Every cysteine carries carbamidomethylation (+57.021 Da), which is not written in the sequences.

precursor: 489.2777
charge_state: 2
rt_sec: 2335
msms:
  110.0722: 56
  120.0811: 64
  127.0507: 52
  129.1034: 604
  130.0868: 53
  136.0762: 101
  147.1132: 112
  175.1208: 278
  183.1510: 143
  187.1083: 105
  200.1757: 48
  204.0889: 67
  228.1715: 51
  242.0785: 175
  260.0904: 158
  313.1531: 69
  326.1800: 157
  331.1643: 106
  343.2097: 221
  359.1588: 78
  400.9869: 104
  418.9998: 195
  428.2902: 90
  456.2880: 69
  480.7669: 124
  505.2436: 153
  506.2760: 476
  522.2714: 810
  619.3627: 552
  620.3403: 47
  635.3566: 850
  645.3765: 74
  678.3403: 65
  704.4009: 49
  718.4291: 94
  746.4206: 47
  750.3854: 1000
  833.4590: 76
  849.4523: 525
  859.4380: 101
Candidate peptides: {"KVDIPSYR": "high, 99%"}
Modified residues: none
Molecular formula: C44H72N12O13
Mass error: +6.8 ppm
Neutral mass: 976.541 Da
Interpreted peaks:
- Y immonium, 136.08
- y1, 175.12
- a2, 200.18
- b2, 228.17
- a4, 428.29
- b4, 456.29
- precursor-NH3 2+, 480.77
- y4-NH3, 505.24
- y4, 522.27
- y5, 635.36
- y6, 750.39
- y7, 849.45

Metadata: enzyme=trypsin. The instrument was Orbitrap Fusion Lumos, and the fragmentation method was HCD.